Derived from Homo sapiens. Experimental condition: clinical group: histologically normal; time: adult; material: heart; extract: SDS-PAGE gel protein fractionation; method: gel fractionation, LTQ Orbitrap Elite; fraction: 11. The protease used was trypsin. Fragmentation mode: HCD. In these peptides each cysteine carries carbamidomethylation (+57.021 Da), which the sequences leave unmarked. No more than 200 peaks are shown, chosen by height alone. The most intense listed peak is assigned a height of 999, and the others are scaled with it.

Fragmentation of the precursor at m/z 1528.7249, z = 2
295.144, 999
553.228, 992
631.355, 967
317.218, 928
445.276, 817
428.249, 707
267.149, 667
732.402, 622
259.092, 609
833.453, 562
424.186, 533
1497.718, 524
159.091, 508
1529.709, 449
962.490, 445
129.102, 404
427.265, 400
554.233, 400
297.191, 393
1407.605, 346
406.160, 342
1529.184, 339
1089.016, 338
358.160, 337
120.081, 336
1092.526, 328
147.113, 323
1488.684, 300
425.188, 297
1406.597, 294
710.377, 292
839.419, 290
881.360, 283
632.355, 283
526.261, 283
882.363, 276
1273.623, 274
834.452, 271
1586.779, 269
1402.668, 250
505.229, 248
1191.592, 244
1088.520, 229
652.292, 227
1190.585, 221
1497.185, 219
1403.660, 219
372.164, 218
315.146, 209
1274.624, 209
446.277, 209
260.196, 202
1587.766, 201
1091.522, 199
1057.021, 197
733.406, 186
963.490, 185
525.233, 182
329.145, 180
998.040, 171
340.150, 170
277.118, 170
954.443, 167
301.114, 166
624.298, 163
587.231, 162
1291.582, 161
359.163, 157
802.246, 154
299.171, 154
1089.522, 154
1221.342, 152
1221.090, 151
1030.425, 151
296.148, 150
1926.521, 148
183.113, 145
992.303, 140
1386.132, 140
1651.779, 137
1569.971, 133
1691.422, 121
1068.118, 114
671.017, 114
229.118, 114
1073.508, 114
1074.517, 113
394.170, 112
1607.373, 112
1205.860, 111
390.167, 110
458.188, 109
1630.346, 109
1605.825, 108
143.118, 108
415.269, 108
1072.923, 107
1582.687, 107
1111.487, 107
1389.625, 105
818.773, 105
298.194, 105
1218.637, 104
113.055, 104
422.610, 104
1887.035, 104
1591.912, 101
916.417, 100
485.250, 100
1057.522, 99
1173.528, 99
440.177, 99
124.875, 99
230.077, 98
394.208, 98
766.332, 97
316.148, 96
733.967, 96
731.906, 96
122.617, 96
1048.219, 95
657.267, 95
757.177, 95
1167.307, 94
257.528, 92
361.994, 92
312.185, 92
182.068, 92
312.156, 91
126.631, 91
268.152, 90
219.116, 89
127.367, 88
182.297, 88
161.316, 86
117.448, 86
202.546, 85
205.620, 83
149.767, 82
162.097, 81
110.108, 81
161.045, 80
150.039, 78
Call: FFEEVNDPAKNDALEM[+15.9949]VEETTWQGLK
Estimated confidence: 0.99
Mods: oxidation on M16; Chemical formula: C135H202N32O47S; Explained intensity: 57%; From protein: Very long-chain specific acyl-CoA dehydrogenase, mitochondrial (ACADVL, P49748); Location: 112-137; Protein's organism: Homo sapiens; Residues whose order the peaks leave open: P8-N11, D12-E18
Peak identities:
| m/z | ion |
|---|---|
| 147.113 | y1 |
| 260.196 | y2 |
| 317.218 | y3 |
| 445.276 | y4 |
| 631.355 | y5 |
| 732.402 | y6 |
| 833.453 | y7 |
| 962.490 | y8 |
| 295.144 | b2 |
| 424.186 | b3 |
| 553.228 | b4 |
| 652.292 | b5 |
| 766.332 | b6 |
| 881.360 | b7 |
| 1291.582 | b11 |
| 129.102 | y1-H2O |
| 427.265 | y4-H2O |
| 428.249 | y4-NH3 |
| 267.149 | a2 |
| 525.233 | a4 |
| 624.298 | a5 |
| 229.118 | int EV |
| 230.077 | int ND |
| 259.092 | int EE |
| 277.118 | int FE |
| 297.191 | int PAK |
| 299.171 | int QGL |
| 301.114 | int NDA |
| 315.146 | int WQ |
| 329.145 | int VND |
| 340.150 | int EEV-H2O |
| 358.160 | int EEV |
| 372.164 | int WQG |
| 390.167 | int LEM[+15.9949] |
| 406.160 | int FEE |
| 458.188 | int EVND |
| 485.250 | int WQGL |
| 505.229 | int FEEV |
| 526.261 | int PAKND |
| 120.081 | imm F |
| 159.091 | imm W |
| 268.152 | a2 iso1 |
| 296.148 | b2 iso1 |
| 298.194 | int PAK iso1 |
| 316.148 | int WQ iso1 |
| 359.163 | int EEV iso1 |
| 425.188 | b3 iso1 |
| 446.277 | y4 iso1 |
| 554.233 | b4 iso1 |
| 632.355 | y5 iso1 |
| 733.406 | y6 iso1 |
| 834.452 | y7 iso1 |
| 882.363 | b7 iso1 |
| 963.490 | y8 iso1 |